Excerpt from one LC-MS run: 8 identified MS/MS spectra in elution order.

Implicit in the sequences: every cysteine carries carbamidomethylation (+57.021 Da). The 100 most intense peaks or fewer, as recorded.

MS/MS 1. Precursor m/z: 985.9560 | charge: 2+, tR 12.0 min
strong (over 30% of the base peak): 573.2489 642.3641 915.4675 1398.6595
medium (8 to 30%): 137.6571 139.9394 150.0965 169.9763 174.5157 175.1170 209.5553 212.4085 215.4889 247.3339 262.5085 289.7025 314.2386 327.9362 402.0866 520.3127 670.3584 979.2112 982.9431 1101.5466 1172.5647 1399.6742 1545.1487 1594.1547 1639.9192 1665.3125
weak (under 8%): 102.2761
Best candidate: KAEEDPEAADSGEPQNKR, probability 0.90
Ions assigned:
175.1170	y1
573.2489	b5
642.3641	y5
915.4675	y8
1101.5466	y10
1172.5647	y11
1398.6595	y13
1399.6742	y13 13C

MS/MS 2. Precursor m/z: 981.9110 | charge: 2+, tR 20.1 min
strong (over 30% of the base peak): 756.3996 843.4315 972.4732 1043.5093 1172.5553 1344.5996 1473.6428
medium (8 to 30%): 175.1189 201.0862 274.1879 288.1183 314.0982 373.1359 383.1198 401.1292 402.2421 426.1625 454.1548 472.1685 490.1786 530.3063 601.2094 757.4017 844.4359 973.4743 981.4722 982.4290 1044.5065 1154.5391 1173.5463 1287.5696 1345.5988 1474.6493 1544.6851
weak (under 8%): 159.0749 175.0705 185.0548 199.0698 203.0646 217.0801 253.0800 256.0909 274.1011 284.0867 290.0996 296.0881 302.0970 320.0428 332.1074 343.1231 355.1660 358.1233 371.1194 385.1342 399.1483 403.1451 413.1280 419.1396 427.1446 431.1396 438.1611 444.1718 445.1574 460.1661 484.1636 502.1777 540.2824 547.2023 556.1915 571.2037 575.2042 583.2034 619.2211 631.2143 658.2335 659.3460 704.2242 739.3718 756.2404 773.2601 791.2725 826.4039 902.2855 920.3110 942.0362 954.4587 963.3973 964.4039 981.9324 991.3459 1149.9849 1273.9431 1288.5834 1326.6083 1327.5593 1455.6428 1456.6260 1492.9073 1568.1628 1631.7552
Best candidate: ESDSAEGDEAESPEQQVR, probability 0.99
Ions assigned:
159.0749	int SA
175.0705	int SD-CO
175.1189	y1
185.0548	int SD-H2O
199.0698	b2-H2O
201.0862	int AE
203.0646	int SD
217.0801	b2
256.0909	int DSA-H2O
274.1011	int DSA
274.1879	y2
284.0867	int EGD-H2O
288.1183	int SAE
290.0996	int SDS
302.0970	int EGD
314.0982	b3-H2O
332.1074	b3
373.1359	int AEGD
401.1292	b4-H2O
402.2421	y3
403.1451	int DSAE
419.1396	b4
431.1396	int EGDE
445.1574	int DEAE
472.1685	b5-H2O
490.1786	b5
530.3063	y4
601.2094	b6-H2O
619.2211	b6
658.2335	b7-H2O
659.3460	y5
739.3718	y6-NH3
756.3996	y6
757.4017	y6 13C
773.2601	b8-H2O
791.2725	b8
826.4039	y7-NH3
843.4315	y7
844.4359	y7 13C
920.3110	b9
954.4587	y8-H2O
972.4732	y8
973.4743	y8 13C
991.3459	b10
1043.5093	y9
1044.5065	y9 13C
1154.5391	y10-H2O
1172.5553	y10
1287.5696	y11
1288.5834	y11 13C
1327.5593	y12-NH3
1344.5996	y12
1345.5988	y12 13C
1455.6428	y13-H2O
1456.6260	y13-NH3
1473.6428	y13
1474.6493	y13 13C
1544.6851	y14

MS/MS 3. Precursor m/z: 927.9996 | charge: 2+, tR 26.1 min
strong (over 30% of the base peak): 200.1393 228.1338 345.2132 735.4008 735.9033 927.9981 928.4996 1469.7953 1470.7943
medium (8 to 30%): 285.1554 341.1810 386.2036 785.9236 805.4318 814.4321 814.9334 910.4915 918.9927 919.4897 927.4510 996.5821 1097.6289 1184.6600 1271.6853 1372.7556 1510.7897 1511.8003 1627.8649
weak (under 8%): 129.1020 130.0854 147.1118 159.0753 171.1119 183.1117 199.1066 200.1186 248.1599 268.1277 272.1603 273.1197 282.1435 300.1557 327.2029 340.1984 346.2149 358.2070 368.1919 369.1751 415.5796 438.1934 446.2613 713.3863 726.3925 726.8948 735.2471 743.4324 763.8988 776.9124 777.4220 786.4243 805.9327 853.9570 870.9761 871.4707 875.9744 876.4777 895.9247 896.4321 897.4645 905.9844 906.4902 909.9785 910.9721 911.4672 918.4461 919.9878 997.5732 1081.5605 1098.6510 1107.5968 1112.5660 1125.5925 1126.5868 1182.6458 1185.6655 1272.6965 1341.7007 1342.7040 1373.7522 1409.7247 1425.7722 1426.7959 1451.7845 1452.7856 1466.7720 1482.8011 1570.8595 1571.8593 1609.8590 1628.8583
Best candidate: NLGTPTSSTPRPSITPTK, probability 0.99
Ions assigned:
129.1020	y1-H2O
130.0854	y1-NH3
147.1118	y1
159.0753	int GT
171.1119	int LG
199.1066	int TP
200.1393	a2
228.1338	b2
248.1599	y2
268.1277	b3-NH3
272.1603	int LGT
282.1435	int TPT-H2O
285.1554	b3
300.1557	int TPT
327.2029	y3-H2O
345.2132	y3
346.2149	y3 13C
358.2070	a4
368.1919	b4-H2O
369.1751	b4-NH3
386.2036	b4
446.2613	y4
735.4008	y14^2
735.9033	y14^2 13C
743.4324	y7
776.9124	y15-H2O^2
785.9236	y15^2
786.4243	y15^2 13C
805.4318	y16-H2O^2
805.9327	y16-H2O^2 13C
814.4321	y16^2
814.9334	y16^2 13C
870.9761	y17^2
871.4707	y17^2 13C
918.9927	prec-H2O^2
919.4897	prec-H2O^2 13C
919.9878	prec-H2O^2 13C2
927.9981	prec^2
928.4996	prec^2 13C
996.5821	y9
1097.6289	y10
1112.5660	b11
1184.6600	y11
1185.6655	y11 13C
1271.6853	y12
1272.6965	y12 13C
1409.7247	b14
1451.7845	y14-H2O
1452.7856	y14-H2O 13C
1469.7953	y14
1470.7943	y14 13C
1510.7897	b15
1511.8003	b15 13C
1609.8590	y16-H2O
1627.8649	y16
1628.8583	y16 13C

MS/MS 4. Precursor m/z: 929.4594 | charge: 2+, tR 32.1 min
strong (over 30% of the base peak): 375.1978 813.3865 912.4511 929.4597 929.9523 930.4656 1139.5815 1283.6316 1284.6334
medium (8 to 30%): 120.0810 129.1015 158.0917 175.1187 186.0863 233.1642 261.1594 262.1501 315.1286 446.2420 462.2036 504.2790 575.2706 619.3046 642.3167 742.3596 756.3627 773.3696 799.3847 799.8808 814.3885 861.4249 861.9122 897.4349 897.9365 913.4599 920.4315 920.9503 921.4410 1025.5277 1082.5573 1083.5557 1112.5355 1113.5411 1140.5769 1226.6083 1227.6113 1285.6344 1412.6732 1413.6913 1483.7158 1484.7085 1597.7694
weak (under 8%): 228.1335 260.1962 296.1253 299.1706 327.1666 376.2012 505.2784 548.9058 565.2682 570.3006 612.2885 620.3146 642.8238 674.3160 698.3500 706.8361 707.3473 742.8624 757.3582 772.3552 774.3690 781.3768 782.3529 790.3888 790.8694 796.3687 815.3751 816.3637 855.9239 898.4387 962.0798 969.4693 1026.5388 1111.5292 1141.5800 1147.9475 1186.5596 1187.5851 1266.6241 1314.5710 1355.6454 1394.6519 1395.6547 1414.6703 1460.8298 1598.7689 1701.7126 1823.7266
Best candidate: FLNAEGSGGIVGHDEISR, probability 0.99
Ions assigned:
120.0810	imm(F)
158.0917	y1-NH3
175.1187	y1
186.0863	int NA
228.1335	int LN
233.1642	a2
261.1594	b2
262.1501	y2
299.1706	int LNA
315.1286	int NAE
375.1978	b3
376.2012	b3 13C
446.2420	b4
504.2790	y4
505.2784	y4 13C
570.3006	y11^2
619.3046	y5
642.3167	y13^2
642.8238	y13^2 13C
706.8361	y14^2
742.3596	y15^2
742.8624	y15^2 13C
756.3627	y6
790.8694	y16-NH3^2
796.3687	y7-NH3
799.3847	y16^2
799.8808	y16^2 13C
813.3865	y7
814.3885	y7 13C
815.3751	b9-H2O
855.9239	y17^2
912.4511	y8
913.4599	y8 13C
920.9503	prec-NH3^2
929.4597	prec^2
1025.5277	y9
1026.5388	y9 13C
1082.5573	y10
1083.5557	y10 13C
1139.5815	y11
1140.5769	y11 13C
1141.5800	y11 13C2
1226.6083	y12
1227.6113	y12 13C
1283.6316	y13
1284.6334	y13 13C
1285.6344	y13 13C2
1394.6519	y14-H2O
1395.6547	y14-NH3
1412.6732	y14
1483.7158	y15
1484.7085	y15 13C
1597.7694	y16
1598.7689	y16 13C

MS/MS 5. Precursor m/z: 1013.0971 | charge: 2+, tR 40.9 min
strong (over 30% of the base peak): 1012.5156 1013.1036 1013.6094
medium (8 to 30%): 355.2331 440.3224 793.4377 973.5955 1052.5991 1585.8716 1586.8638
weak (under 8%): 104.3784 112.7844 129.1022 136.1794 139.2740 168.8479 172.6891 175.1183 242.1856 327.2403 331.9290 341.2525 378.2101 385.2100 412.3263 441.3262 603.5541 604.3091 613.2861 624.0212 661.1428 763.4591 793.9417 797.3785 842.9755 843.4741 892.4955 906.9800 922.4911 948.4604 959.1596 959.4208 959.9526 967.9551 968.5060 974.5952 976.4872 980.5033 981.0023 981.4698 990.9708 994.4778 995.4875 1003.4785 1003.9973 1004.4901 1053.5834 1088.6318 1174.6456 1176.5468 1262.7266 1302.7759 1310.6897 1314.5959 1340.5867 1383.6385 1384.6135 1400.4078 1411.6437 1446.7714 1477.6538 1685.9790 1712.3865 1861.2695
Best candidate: LKVVPGETIDPIPHQLLR, probability 0.90
Ions assigned:
175.1183	y1
242.1856	b2
327.2403	int KVV
341.2525	b3
355.2331	int QLL
412.3263	a4
440.3224	b4
441.3262	b4 13C
613.2861	int PGETID
763.4591	y6
793.4377	y14^2
793.9417	y14^2 13C
842.9755	y15^2
843.4741	y15^2 13C
892.4955	y16^2
973.5955	y8
974.5952	y8 13C
1052.5991	b10
1088.6318	y9
1262.7266	b12
1302.7759	y11
1585.8716	y14
1586.8638	y14 13C

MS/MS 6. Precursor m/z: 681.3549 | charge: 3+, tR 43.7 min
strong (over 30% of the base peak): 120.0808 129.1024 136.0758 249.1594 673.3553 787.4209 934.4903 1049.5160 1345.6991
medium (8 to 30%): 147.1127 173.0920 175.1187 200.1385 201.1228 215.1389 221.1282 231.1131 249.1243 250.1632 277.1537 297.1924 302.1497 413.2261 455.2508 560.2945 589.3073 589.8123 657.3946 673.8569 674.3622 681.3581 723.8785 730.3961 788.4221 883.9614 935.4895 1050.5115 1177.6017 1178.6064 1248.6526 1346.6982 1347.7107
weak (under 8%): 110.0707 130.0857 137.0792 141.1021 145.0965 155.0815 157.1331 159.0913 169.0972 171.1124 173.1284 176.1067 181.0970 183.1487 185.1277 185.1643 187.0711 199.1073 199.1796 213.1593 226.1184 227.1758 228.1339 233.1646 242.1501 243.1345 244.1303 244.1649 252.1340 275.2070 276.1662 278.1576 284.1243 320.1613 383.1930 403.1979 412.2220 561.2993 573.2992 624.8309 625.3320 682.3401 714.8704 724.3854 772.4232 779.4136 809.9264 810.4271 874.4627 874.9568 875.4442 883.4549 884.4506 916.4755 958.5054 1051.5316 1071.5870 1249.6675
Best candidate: YIFTATPAKDFGGIFHTR, probability 0.99
Ions assigned:
110.0707	imm(H)
120.0808	imm(F)
136.0758	imm(Y)
137.0792	imm(Y) 13C
141.1021	int PA-CO
145.0965	int TA-CO
155.0815	int TA-H2O
169.0972	int PA
171.1124	int GI
173.0920	int TA
175.1187	y1
181.0970	int TP-H2O
199.1073	int TP
200.1385	int AK
221.1282	int FT-CO
228.1339	int GGI
231.1131	int FT-H2O
244.1303	int KD
249.1243	int FT
249.1594	a2
250.1632	a2 13C
276.1662	y2
277.1537	b2
278.1576	b2 13C
297.1924	int PAK
302.1497	int FTA-H2O
320.1613	int FTA
412.2220	int PAKD
413.2261	y3
560.2945	y4
561.2993	y4 13C
589.3073	y10^2
589.8123	y10^2 13C
624.8309	y11^2
625.3320	y11^2 13C
673.3553	y12^2
673.8569	y12^2 13C
674.3622	y12^2 13C2
681.3581	prec^3
714.8704	y13-H2O^2
723.8785	y13^2
724.3854	y13^2 13C
730.3961	y6
787.4209	y7
788.4221	y7 13C
809.9264	y15^2
810.4271	y15^2 13C
875.4442	b16-NH3^2
883.4549	y16^2
883.9614	y16^2 13C
916.4755	y8-H2O
934.4903	y8
935.4895	y8 13C
1049.5160	y9
1050.5115	y9 13C
1177.6017	y10
1178.6064	y10 13C
1248.6526	y11
1345.6991	y12
1346.6982	y12 13C
1347.7107	y12 13C2

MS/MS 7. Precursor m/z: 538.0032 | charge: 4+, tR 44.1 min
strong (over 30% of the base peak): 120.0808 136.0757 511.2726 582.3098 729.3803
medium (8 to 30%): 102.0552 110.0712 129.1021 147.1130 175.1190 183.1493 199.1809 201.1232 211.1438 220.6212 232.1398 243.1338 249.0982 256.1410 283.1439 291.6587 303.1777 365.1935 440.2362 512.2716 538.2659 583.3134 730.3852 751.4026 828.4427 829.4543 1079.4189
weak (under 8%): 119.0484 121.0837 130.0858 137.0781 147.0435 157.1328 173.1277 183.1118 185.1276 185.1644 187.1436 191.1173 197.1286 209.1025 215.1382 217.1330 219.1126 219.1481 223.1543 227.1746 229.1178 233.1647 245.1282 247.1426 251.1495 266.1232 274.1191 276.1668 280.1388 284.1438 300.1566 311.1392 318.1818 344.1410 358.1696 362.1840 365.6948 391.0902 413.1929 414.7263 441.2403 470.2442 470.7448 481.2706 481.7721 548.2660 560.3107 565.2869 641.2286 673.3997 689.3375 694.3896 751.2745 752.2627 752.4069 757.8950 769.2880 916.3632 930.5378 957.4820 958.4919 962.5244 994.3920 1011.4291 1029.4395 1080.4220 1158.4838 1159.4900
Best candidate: YFQHLCDDLEVFAAHAGR, probability 0.99
Ions assigned:
102.0552	imm(E)
110.0712	imm(H)
120.0808	imm(F)
121.0837	imm(F) 13C
136.0757	imm(Y)
137.0781	imm(Y) 13C
175.1190	y1
191.1173	int FA-CO
201.1232	int DL-CO
209.1025	int AH
215.1382	int LE-CO
219.1126	int FA
219.1481	int VF-CO
220.6212	y4^2
223.1543	int HL-CO
229.1178	int DL
232.1398	y2
243.1338	int LE
247.1426	int VF
251.1495	int HL
256.1410	y5^2
266.1232	int QH
274.1191	int LC
280.1388	int AAH
283.1439	a2
291.6587	y6^2
303.1777	y3
311.1392	b2
318.1818	int VFA
365.1935	y7^2
365.6948	y7^2 13C
391.0902	int CDD
413.1929	int FQH
414.7263	y8^2
440.2362	y4
441.2403	y4 13C
470.2442	y9-H2O^2
511.2726	y5
512.2716	y5 13C
565.2869	y6-NH3
582.3098	y6
583.3134	y6 13C
689.3375	b5
729.3803	y7
730.3852	y7 13C
828.4427	y8
957.4820	y9
958.4919	y9 13C
1079.4189	b8
1080.4220	b8 13C

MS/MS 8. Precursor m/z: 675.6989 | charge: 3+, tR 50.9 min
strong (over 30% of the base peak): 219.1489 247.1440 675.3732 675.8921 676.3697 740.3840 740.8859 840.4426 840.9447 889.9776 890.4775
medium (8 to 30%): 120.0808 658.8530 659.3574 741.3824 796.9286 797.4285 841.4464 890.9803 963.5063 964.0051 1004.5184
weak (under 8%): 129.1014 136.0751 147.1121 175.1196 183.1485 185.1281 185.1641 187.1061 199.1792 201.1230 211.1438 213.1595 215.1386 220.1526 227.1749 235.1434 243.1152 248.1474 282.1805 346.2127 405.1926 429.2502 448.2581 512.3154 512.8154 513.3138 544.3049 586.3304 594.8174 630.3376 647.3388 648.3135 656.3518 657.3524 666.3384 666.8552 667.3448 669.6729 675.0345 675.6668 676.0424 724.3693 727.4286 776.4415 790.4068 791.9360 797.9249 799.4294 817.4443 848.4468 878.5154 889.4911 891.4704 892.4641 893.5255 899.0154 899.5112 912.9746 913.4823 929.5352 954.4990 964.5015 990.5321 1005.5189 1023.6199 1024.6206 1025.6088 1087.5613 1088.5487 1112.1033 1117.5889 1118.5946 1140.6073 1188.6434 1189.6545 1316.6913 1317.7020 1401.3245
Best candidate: VFVSLYGAAIDMNIRLDK, probability 0.99
Ions assigned:
120.0808	imm(F)
129.1014	y1-H2O
136.0751	imm(Y)
147.1121	y1
185.1281	int AI
187.1061	int VS
201.1230	int SL
219.1489	a2
220.1526	a2 13C
247.1440	b2
248.1474	b2 13C
346.2127	b3
513.3138	y4-H2O
594.8174	y10^2
630.3376	y11^2
658.8530	y12^2
659.3574	y12^2 13C
740.3840	y13^2
740.8859	y13^2 13C
741.3824	y13^2 13C2
796.9286	y14^2
797.4285	y14^2 13C
797.9249	y14^2 13C2
840.4426	y15^2
840.9447	y15^2 13C
841.4464	y15^2 13C2
889.4911	y7
889.9776	y16^2
890.4775	y16^2 13C
890.9803	y16^2 13C2
954.4990	y17-H2O^2
963.5063	y17^2
964.0051	y17^2 13C
964.5015	y17^2 13C2
1004.5184	y8
1005.5189	y8 13C
1117.5889	y9
1118.5946	b11-H2O
1188.6434	y10
1189.6545	y10 13C
1316.6913	y12
1317.7020	y12 13C

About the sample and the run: Conditions of this sample: run type: standard. Ions fragmented via HCD. The sample consists of synthetic peptides.